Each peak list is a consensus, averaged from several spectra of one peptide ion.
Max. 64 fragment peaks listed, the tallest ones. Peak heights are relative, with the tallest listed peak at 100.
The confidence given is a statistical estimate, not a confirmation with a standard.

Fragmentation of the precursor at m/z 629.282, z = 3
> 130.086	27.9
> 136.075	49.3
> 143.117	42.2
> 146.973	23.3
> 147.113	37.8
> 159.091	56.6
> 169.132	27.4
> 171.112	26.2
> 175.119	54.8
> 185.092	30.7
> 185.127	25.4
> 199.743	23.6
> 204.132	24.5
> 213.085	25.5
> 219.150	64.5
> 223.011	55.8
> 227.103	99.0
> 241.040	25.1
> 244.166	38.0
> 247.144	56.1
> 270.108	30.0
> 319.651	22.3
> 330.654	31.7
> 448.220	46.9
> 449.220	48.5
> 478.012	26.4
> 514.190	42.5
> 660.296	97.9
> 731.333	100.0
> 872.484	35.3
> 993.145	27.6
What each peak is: 147.113: y1 +K | 448.220: y3 +WN[+0.9840] | 660.296: y5 +PD | 330.654: y5(2+) | 731.333: y6 +A | 247.144: b2 +VF | 449.220: b4 +MA | 130.086: y1-NH3 | 219.150: a2 | 185.092: PD-CO internal | 185.127: LA internal | 213.085: PD internal | 514.190: PDWN[+0.9840] internal | 159.091: immonium W
Interpretation: VFMADFEDSLAPDWN[+0.9840]K (good)
Elemental formula: C86H120N18O28S | Theoretical neutral mass: 1884.8240 Da | Share of listed intensity explained: 52% | Cleavages seen: 6 of 15 | Protein match: Malate synthase A (aceB, P08997) | Order not shown by the fragments: V1-F2, M3-A4, D5-L10, P12-D13, W14-N15

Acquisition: The sample was prepared from Escherichia coli. Fragmentation: HCD.